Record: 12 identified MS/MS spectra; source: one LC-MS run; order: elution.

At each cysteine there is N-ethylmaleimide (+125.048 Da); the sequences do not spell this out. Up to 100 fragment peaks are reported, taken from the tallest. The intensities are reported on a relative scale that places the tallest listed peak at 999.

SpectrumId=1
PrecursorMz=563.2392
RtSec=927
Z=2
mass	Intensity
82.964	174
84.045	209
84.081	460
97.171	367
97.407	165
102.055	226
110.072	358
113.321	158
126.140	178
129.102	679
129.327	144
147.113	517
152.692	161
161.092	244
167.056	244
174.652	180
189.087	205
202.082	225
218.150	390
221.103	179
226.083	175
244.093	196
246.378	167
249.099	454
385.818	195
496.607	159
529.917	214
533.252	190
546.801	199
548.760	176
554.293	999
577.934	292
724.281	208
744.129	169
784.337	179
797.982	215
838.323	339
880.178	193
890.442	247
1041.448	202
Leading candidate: TSVNEDGM(+15.99)EK - 0.90
Precursor mass error: -1.5 ppm
Measured neutral mass: 1124.464 Da
Ions assigned: [(147.113, "y1 +K"), (724.281, "y6"), (838.323, "y7 +N"), (189.087, "b2 +TS"), (129.102, "y1-H2O"), (161.092, "a2"), (84.045, "imm E-H2O"), (84.081, "imm K-NH3"), (102.055, "imm E")]

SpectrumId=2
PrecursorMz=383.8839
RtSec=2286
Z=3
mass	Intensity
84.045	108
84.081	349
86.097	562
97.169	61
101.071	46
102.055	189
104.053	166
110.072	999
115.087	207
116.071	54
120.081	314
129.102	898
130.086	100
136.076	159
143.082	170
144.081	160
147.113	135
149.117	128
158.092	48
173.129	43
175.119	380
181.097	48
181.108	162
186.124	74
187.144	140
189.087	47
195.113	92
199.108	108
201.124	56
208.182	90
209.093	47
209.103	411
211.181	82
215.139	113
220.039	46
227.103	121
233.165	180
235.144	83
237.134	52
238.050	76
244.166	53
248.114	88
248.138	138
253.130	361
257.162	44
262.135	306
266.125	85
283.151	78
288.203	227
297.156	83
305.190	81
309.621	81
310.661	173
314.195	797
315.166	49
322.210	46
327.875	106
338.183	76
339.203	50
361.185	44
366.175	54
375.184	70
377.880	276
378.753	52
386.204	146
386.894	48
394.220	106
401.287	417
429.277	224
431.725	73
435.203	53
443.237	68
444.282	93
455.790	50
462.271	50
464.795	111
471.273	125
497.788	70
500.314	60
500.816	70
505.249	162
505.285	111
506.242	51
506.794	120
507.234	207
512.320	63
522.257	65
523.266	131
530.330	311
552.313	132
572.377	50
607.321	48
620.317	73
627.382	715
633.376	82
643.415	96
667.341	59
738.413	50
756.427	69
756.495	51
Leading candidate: HAGKEPEILR - 0.99
Precursor mass error: -0.3 ppm
Measured neutral mass: 1148.630 Da
Ions assigned: [(175.119, "y1 +R"), (288.203, "y2 +L"), (401.287, "y3 +I"), (530.330, "y4 +E"), (627.382, "y5 +P"), (314.195, "y5++"), (756.427, "y6 +E"), (471.273, "y8++ +GK"), (506.794, "y9++ +A"), (209.103, "b2 +HA"), (266.125, "b3 +G"), (394.220, "b4 +K"), (523.266, "b5 +E"), (262.135, "b5++"), (620.317, "b6 +P"), (310.661, "b6++"), (375.184, "b7++ +E"), (431.725, "b8++ +I"), (158.092, "y1-NH3"), (512.320, "y4-H2O"), (305.190, "y5-H2O++"), (738.413, "y6-H2O"), (462.271, "y8-H2O++"), (497.788, "y9-H2O++"), (248.114, "b3-H2O"), (505.249, "b5-H2O"), (506.242, "b5-NH3"), (253.130, "b5-H2O++"), (366.175, "b7-H2O++"), (181.108, "a2"), (377.880, "prec-H2O+++"), (186.124, "int(GK)"), (199.108, "int(EP-CO)"), (209.093, "int(EP-H2O)"), (227.103, "int(EP)"), (257.162, "int(AGK)"), (297.156, "int(GKE-H2O)"), (315.166, "int(GKE)"), (386.204, "int(AGKE)"), (84.045, "imm E-H2O"), (84.081, "imm K-NH3"), (86.097, "imm L/I"), (102.055, "imm E"), (110.072, "imm H")]

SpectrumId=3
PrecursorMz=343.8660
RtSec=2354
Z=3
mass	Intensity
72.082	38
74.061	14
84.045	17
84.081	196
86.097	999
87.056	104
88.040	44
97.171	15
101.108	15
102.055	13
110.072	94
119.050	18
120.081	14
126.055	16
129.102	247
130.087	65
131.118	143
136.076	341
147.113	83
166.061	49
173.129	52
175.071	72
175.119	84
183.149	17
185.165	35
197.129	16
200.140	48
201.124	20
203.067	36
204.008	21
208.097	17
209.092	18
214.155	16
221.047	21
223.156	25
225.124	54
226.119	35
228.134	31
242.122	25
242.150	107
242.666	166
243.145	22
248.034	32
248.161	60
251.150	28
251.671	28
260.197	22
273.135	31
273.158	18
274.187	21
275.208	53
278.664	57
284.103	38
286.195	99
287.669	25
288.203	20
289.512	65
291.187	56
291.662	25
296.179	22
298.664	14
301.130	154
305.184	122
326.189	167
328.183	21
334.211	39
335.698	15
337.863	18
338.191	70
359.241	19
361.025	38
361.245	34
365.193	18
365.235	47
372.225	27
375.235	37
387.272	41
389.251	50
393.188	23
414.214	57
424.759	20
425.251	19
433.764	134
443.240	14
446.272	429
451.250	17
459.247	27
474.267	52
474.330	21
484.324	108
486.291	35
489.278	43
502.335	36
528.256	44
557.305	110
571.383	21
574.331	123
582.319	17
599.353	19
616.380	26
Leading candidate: YHINLNKK - 0.99
Precursor mass error: -0.5 ppm
Protein: Anillin (scra, Q9V4P1)
Residues: 1021-1028
Species: Drosophila melanogaster
Measured neutral mass: 1028.576 Da
Ions assigned: [(147.113, "y1 +K"), (74.061, "y1++"), (275.208, "y2 +K"), (389.251, "y3 +N"), (502.335, "y4 +L"), (251.671, "y4++"), (616.380, "y5 +N"), (365.235, "y6++ +I"), (433.764, "y7++ +H"), (289.512, "y7+++"), (301.130, "b2 +YH"), (414.214, "b3 +I"), (528.256, "b4 +N"), (129.102, "y1-H2O"), (130.087, "y1-NH3"), (372.225, "y3-NH3"), (484.324, "y4-H2O"), (599.353, "y5-NH3"), (425.251, "y7-NH3++"), (273.135, "a2"), (337.863, "prec-H2O+++"), (338.191, "prec-NH3+++"), (365.193, "int(HIN)"), (84.081, "imm K-NH3"), (86.097, "imm L/I"), (87.056, "imm N"), (101.108, "imm K"), (110.072, "imm H"), (136.076, "imm Y")]

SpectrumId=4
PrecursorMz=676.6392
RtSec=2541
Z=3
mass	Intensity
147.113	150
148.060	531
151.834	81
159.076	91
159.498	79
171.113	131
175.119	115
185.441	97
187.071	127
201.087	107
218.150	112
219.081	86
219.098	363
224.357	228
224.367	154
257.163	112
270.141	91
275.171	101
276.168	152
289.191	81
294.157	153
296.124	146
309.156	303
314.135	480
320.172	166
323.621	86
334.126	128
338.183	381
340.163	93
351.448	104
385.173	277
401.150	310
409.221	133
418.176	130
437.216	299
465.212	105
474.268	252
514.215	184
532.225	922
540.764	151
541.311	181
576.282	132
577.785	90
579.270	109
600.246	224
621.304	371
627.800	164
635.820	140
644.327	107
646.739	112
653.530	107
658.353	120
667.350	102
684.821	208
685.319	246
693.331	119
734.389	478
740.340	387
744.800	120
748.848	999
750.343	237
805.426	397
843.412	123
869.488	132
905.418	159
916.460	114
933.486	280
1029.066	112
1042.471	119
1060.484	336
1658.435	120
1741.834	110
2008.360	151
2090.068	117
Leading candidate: VTHPTDGHQSPPNQPTDAE - 0.99
Precursor mass error: -1.1 ppm
Protein: Tyrosine-protein kinase hopscotch (hop, Q24592)
Residues: 1159-1177
Species: Drosophila melanogaster
Measured neutral mass: 2026.896 Da
Ions assigned: [(148.060, "y1 +E"), (219.098, "y2 +A"), (334.126, "y3 +D"), (532.225, "y5 +PT"), (338.183, "b3 +VTH"), (1060.484, "b10"), (579.270, "b11++ +P"), (627.800, "b12++ +P"), (684.821, "b13++ +N"), (748.848, "b14++ +Q"), (905.418, "b17++ +PTD"), (201.087, "y2-H2O"), (514.215, "y5-H2O"), (320.172, "b3-H2O"), (1042.471, "b10-H2O"), (740.340, "b14-NH3++"), (296.124, "int(PTD-H2O)"), (309.156, "int(PPN)"), (314.135, "int(PTD)"), (340.163, "int(PNQ)"), (385.173, "int(PTDA)"), (437.216, "int(THPT)"), (685.319, "b13++ isotope")]

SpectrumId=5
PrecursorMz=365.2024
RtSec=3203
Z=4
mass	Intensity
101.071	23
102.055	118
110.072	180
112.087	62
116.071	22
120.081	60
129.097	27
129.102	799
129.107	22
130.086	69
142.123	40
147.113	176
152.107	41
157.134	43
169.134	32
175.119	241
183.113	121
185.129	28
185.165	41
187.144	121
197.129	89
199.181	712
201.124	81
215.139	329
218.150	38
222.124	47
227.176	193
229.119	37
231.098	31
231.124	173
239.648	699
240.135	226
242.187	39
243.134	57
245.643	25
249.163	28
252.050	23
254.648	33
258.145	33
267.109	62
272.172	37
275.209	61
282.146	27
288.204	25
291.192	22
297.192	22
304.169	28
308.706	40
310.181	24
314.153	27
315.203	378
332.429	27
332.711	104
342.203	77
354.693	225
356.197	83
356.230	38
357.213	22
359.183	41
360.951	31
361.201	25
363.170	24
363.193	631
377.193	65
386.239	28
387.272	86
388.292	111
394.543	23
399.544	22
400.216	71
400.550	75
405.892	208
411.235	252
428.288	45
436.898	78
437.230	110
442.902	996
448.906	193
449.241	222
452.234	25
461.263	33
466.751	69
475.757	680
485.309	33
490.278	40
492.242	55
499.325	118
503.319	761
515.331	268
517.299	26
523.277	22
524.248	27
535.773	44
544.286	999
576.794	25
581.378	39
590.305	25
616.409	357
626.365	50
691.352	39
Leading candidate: LEKHELTEFRR - 0.99
Precursor mass error: +1.3 ppm
Protein: Clathrin heavy chain (Chc, P29742)
Residues: 1500-1510
Species: Drosophila melanogaster
Measured neutral mass: 1456.780 Da
Ions assigned: [(175.119, "y1 +R"), (239.648, "y3++ +FR"), (304.169, "y4++ +E"), (354.693, "y5++ +T"), (411.235, "y6++ +L"), (475.757, "y7++ +E"), (544.286, "y8++ +H"), (363.193, "y8+++"), (405.892, "y9+++ +K"), (448.906, "y10+++ +E"), (243.134, "b2 +LE"), (254.648, "b4++ +KH"), (461.263, "y3-NH3"), (590.305, "y4-NH3"), (691.352, "y5-NH3"), (466.751, "y7-H2O++"), (535.773, "y8-NH3++"), (490.278, "b4-H2O"), (245.643, "b4-H2O++"), (215.139, "a2"), (524.248, "int(EKHE)"), (102.055, "imm E"), (110.072, "imm H"), (112.087, "imm R-NH3"), (120.081, "imm F"), (449.241, "y10+++ isotope")]

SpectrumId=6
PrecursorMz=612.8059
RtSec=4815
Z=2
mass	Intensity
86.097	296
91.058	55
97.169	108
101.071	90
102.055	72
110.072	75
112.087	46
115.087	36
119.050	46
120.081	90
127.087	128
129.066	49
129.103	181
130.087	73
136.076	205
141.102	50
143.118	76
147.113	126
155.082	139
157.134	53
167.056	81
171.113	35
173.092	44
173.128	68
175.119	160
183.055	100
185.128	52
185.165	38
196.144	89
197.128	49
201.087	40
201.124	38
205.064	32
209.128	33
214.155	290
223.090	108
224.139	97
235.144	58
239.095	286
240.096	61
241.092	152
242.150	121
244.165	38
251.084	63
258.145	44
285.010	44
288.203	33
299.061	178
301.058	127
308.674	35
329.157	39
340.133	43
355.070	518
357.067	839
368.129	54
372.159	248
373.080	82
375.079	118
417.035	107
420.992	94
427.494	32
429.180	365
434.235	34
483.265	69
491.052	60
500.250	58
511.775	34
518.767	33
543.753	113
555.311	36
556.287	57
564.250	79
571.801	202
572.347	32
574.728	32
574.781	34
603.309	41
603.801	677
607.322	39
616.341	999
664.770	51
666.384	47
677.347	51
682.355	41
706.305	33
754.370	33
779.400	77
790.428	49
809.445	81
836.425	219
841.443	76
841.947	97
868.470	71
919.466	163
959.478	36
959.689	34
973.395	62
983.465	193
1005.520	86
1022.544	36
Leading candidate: QIM(+15.99)GYPGSSIR - 0.99
Precursor mass error: +0.3 ppm
Protein: RNA-binding protein 4F (Rnp4F, Q9W4D2)
Residues: 547-557
Species: Drosophila melanogaster
Measured neutral mass: 1223.597 Da
Ions assigned: [(175.119, "y1 +R"), (288.203, "y2 +I"), (616.341, "y6"), (308.674, "y6++"), (779.400, "y7 +Y"), (836.425, "y8 +G"), (983.465, "y9 +M(+15.99)"), (242.150, "b2 +QI"), (919.466, "y9-CH4SO"), (224.139, "b2-H2O"), (372.159, "b3-NH3"), (429.180, "b4-NH3"), (101.071, "a1"), (214.155, "a2"), (603.801, "prec-H2O++"), (368.129, "int(M(+15.99)GY)"), (86.097, "imm L/I"), (112.087, "imm R-NH3"), (136.076, "imm Y")]

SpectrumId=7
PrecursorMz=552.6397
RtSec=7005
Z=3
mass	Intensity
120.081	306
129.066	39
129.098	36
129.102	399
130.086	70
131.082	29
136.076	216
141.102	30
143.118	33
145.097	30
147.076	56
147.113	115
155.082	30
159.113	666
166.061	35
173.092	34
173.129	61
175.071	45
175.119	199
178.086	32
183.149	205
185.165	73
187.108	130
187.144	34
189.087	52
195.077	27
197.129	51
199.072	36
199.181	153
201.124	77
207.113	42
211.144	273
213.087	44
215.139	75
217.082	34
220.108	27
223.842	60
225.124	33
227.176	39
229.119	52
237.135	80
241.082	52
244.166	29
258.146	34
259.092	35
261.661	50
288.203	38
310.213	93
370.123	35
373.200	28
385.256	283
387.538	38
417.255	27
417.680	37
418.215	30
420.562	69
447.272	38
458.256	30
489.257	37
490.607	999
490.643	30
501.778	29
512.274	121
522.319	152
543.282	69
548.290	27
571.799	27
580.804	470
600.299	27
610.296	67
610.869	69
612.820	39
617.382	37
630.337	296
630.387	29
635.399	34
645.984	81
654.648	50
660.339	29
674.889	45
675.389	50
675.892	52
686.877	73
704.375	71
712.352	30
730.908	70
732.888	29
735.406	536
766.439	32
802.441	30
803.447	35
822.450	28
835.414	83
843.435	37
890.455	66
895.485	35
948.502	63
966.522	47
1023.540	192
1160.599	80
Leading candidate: SVPIVHGAEMIHPLR - 0.99
Precursor mass error: -0.3 ppm
Measured neutral mass: 1654.897 Da
Ions assigned: [(175.119, "y1 +R"), (288.203, "y2 +L"), (385.256, "y3 +P"), (522.319, "y4 +H"), (261.661, "y4++"), (635.399, "y5 +I"), (766.439, "y6 +M"), (895.485, "y7 +E"), (966.522, "y8 +A"), (1023.540, "y9 +G"), (512.274, "y9++"), (1160.599, "y10 +H"), (580.804, "y10++"), (630.337, "y11++ +V"), (686.877, "y12++ +I"), (458.256, "y12+++"), (735.406, "y13++ +P"), (490.607, "y13+++"), (187.108, "b2 +SV"), (948.502, "y8-H2O"), (571.799, "y10-H2O++"), (159.113, "a2"), (310.213, "int(VPI)"), (447.272, "int(PIVH)")]

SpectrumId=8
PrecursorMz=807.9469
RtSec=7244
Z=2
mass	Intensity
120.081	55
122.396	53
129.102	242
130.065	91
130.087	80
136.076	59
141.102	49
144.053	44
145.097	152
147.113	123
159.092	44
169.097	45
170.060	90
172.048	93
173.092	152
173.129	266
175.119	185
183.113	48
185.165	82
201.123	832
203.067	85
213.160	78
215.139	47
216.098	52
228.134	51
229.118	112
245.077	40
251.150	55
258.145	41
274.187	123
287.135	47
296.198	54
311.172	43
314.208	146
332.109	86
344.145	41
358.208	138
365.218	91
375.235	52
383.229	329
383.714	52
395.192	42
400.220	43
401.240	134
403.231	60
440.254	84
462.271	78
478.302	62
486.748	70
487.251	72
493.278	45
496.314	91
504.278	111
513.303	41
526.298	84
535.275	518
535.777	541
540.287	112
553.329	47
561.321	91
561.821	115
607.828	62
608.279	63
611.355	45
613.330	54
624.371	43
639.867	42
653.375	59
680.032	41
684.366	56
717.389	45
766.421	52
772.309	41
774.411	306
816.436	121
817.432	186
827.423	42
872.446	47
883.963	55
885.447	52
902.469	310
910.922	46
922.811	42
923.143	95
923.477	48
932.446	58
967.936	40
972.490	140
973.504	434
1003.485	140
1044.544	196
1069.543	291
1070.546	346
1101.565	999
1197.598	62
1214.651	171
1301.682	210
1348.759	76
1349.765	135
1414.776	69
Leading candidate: TVLSIGAAQGNVETVR - 0.99
Precursor mass error: +3.4 ppm
Measured neutral mass: 1613.879 Da
Ions assigned: [(175.119, "y1 +R"), (274.187, "y2 +V"), (375.235, "y3 +T"), (504.278, "y4 +E"), (717.389, "y6 +NV"), (774.411, "y7 +G"), (902.469, "y8 +Q"), (973.504, "y9 +A"), (1044.544, "y10 +A"), (1101.565, "y11 +G"), (1214.651, "y12 +I"), (607.828, "y12++"), (1301.682, "y13 +S"), (1414.776, "y14 +L"), (201.123, "b2 +TV"), (314.208, "b3 +L"), (401.240, "b4 +S"), (358.208, "y3-NH3"), (885.447, "y8-NH3"), (183.113, "b2-H2O"), (296.198, "b3-H2O"), (383.229, "b4-H2O"), (496.314, "b5-H2O"), (624.371, "b7-H2O"), (173.129, "a2"), (185.165, "int(VL-CO)"), (213.160, "int(VL)"), (229.118, "int(VE)"), (258.145, "int(SIG)")]
Likely co-fragmented peptide: TATGGKLHIIEVGAPPNGNQPFAK (3+), giving y1 147.113, b2 173.092, y3 365.218, y4 462.271, b8 766.421, y9 972.490, y10 1069.543, y12 1197.598, b14 1348.759

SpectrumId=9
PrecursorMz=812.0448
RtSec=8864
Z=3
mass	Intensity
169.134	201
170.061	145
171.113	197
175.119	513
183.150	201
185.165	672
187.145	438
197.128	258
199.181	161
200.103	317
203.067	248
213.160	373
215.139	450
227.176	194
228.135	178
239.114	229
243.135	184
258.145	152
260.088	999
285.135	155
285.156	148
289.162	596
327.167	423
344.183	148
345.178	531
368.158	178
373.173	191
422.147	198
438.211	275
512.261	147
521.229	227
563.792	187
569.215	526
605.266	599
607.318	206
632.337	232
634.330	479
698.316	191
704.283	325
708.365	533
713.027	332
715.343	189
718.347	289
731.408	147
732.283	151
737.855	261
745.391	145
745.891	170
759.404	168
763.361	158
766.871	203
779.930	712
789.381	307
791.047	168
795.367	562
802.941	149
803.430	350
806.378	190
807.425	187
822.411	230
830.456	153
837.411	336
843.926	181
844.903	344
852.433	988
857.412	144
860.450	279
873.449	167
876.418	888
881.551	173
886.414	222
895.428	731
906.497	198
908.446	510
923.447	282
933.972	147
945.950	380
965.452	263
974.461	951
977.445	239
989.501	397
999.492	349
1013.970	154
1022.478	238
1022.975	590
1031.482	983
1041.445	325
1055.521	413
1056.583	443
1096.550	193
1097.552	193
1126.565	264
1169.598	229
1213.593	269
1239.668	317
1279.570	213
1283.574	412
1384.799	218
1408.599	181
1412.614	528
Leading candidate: SDGLNGTTVDNFSHLSALGSGDNR - 0.99
Precursor mass error: -1.3 ppm
Protein: non-specific serine/threonine protein kinase (Gcn2, O61651)
Residues: 1414-1437
Species: Drosophila melanogaster
Measured neutral mass: 2433.113 Da
Ions assigned: [(175.119, "y1 +R"), (289.162, "y2 +N"), (605.266, "y6"), (718.347, "y7 +L"), (789.381, "y8 +A"), (876.418, "y9 +S"), (989.501, "y10 +L"), (1126.565, "y11 +H"), (1213.593, "y12 +S"), (737.855, "y14++ +NF"), (795.367, "y15++ +D"), (844.903, "y16++ +V"), (895.428, "y17++ +T"), (945.950, "y18++ +T"), (974.461, "y19++ +G"), (1031.482, "y20++ +N"), (203.067, "b2 +SD"), (260.088, "b3 +G"), (373.173, "b4 +L"), (886.414, "y17-H2O++"), (965.452, "y19-H2O++"), (1022.478, "y20-H2O++"), (1022.975, "y20-NH3++"), (345.178, "a4"), (806.378, "prec-NH3+++"), (258.145, "int(LGS)"), (285.156, "int(GLN)")]

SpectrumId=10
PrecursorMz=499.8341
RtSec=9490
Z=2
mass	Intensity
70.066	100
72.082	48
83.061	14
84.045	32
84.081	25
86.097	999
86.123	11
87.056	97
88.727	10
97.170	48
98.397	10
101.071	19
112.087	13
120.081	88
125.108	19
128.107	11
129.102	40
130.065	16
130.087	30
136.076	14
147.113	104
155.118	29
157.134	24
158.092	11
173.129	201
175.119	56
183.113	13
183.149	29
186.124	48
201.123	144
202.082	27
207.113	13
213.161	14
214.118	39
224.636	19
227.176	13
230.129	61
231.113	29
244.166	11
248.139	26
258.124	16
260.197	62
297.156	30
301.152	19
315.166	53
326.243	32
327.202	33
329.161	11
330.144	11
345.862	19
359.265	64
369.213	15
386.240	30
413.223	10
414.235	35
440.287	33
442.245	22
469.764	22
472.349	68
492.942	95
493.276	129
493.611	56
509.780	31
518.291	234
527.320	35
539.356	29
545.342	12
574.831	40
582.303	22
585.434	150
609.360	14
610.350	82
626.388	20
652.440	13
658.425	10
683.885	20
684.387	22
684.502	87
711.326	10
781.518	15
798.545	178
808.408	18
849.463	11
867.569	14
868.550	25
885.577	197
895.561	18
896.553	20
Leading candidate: LSNVLLVLK - 0.99
Precursor mass error: +0.1 ppm
Protein: Midasin (Dmel\CG13185, A8DYB0)
Residues: 4519-4527
Species: Drosophila melanogaster
Measured neutral mass: 997.654 Da
Ions assigned: [(147.113, "y1 +K"), (260.197, "y2 +L"), (359.265, "y3 +V"), (472.349, "y4 +L"), (585.434, "y5 +L"), (684.502, "y6 +V"), (798.545, "y7 +N"), (885.577, "y8 +S"), (201.123, "b2 +LS"), (315.166, "b3 +N"), (414.235, "b4 +V"), (527.320, "b5 +L"), (129.102, "y1-H2O"), (130.087, "y1-NH3"), (781.518, "y7-NH3"), (867.569, "y8-H2O"), (868.550, "y8-NH3"), (183.113, "b2-H2O"), (297.156, "b3-H2O"), (173.129, "a2"), (386.240, "a4"), (186.124, "int(NV-CO)"), (202.082, "int(SN)"), (213.161, "int(VL)"), (214.118, "int(NV)"), (227.176, "int(LL)"), (301.152, "int(SNV)"), (326.243, "int(VLL)"), (327.202, "int(NVL)"), (440.287, "int(NVLL)"), (72.082, "imm V"), (84.081, "imm K-NH3"), (86.097, "imm L/I"), (87.056, "imm N")]

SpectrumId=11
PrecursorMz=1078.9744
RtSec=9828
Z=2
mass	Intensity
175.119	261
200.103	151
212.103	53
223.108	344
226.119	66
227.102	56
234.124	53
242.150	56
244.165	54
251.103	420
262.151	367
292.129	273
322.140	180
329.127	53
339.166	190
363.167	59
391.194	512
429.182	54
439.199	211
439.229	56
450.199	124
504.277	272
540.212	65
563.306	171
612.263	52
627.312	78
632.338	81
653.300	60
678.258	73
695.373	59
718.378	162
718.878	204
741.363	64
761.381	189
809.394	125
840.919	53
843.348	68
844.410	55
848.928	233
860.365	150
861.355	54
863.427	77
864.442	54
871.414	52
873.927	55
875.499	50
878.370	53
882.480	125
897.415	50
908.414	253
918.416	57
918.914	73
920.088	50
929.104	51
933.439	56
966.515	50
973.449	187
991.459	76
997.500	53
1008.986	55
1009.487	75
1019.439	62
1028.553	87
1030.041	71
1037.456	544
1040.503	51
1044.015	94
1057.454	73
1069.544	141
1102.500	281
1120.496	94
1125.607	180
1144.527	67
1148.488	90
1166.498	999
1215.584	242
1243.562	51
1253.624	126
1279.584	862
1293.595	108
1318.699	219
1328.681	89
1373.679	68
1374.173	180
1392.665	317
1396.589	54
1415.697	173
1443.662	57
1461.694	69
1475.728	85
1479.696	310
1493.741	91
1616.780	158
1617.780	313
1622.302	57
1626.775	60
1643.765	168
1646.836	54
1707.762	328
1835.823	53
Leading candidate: SYAQCSLLEEM(+15.99)EQIESR - 0.99
Precursor mass error: -2.8 ppm
Protein: Nuclear pore complex protein Nup205 (Nup205, Q8IQV9)
Residues: 690-706
Species: Drosophila melanogaster
Measured neutral mass: 2155.934 Da
Ions assigned: [(175.119, "y1 +R"), (262.151, "y2 +S"), (391.194, "y3 +E"), (504.277, "y4 +I"), (632.338, "y5 +Q"), (761.381, "y6 +E"), (908.414, "y7 +M(+15.99)"), (1037.456, "y8 +E"), (1166.498, "y9 +E"), (1279.584, "y10 +L"), (1392.665, "y11 +L"), (1479.696, "y12 +S"), (1707.762, "y13 +C"), (1835.823, "y14 +Q"), (918.416, "y14++"), (251.103, "b2 +SY"), (322.140, "b3 +A"), (450.199, "b4 +Q"), (678.258, "b5 +C"), (878.370, "b7 +SL"), (991.459, "b8 +L"), (1120.496, "b9 +E"), (1396.589, "b11 +EM(+15.99)"), (1019.439, "y8-H2O"), (1148.488, "y9-H2O"), (1215.584, "y10-CH4SO"), (1415.697, "y12-CH4SO"), (1461.694, "y12-H2O"), (1643.765, "y13-CH4SO"), (860.365, "b7-H2O"), (861.355, "b7-NH3"), (973.449, "b8-H2O"), (1102.500, "b9-H2O"), (223.108, "a2"), (200.103, "int(AQ)"), (242.150, "int(QI)"), (363.167, "int(YAQ)"), (429.182, "int(CSL)"), (918.914, "y14++ isotope")]

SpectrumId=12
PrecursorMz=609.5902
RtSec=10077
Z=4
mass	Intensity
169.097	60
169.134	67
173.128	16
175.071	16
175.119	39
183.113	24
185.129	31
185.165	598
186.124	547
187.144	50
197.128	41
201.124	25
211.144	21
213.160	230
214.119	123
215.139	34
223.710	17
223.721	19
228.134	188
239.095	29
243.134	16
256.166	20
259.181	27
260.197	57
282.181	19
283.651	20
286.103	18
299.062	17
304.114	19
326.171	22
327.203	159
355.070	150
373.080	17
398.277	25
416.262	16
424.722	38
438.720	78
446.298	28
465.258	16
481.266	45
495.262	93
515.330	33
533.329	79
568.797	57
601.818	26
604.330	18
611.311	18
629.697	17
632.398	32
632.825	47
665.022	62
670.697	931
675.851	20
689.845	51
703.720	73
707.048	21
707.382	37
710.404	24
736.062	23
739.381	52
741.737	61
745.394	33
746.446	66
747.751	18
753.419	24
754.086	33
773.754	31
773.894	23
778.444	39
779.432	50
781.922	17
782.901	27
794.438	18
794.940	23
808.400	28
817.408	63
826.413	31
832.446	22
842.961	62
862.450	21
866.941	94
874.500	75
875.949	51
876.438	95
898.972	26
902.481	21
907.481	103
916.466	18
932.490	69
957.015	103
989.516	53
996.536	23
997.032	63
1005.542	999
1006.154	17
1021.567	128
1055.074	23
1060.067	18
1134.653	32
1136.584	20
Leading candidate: VLNVPVEERQHLFQNVSSVLK - 0.99
Precursor mass error: -0.6 ppm
Protein: Lethal (3) 80Fj, isoform A (l(3)80Fj, Q7PLL6)
Residues: 17-37
Species: Drosophila melanogaster
Measured neutral mass: 2434.332 Da
Ions assigned: [(260.197, "y2 +LK"), (446.298, "y4 +SV"), (533.329, "y5 +S"), (632.398, "y6 +V"), (746.446, "y7 +N"), (874.500, "y8 +Q"), (1021.567, "y9 +F"), (1134.653, "y10 +L"), (778.444, "y13++ +RQH"), (842.961, "y14++ +E"), (907.481, "y15++ +E"), (957.015, "y16++ +V"), (1005.542, "y17++ +P"), (670.697, "y17+++"), (1055.074, "y18++ +V"), (703.720, "y18+++"), (741.737, "y19+++ +N"), (779.432, "y20+++ +L"), (213.160, "b2 +VL"), (327.203, "b3 +N"), (902.481, "b15++"), (215.139, "y4-NH3++"), (898.972, "y15-NH3++"), (996.536, "y17-H2O++"), (997.032, "y17-NH3++"), (185.165, "a2"), (169.134, "int(VP-CO)"), (175.071, "int(SS)"), (186.124, "int(NV-CO)"), (197.128, "int(VP)"), (214.119, "int(NV)"), (228.134, "int(LN)"), (326.171, "int(PVE)"), (611.311, "int(PVEER)")]

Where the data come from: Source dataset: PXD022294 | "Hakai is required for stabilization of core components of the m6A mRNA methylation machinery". Organism: Drosophila melanogaster. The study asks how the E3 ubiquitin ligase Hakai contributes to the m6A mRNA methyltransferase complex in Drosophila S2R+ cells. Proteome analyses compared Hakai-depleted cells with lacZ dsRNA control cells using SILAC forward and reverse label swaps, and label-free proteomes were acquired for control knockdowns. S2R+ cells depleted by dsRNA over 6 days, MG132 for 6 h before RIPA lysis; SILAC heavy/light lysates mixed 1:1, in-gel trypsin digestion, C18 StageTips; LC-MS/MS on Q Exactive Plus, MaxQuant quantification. Sample details: strain: S2R+; material: cells; genotype: control knockdown (lacZ dsRNA). Digestion enzyme: trypsin. The fragmentation method was HCD, and the measurements were made on Q Exactive Plus.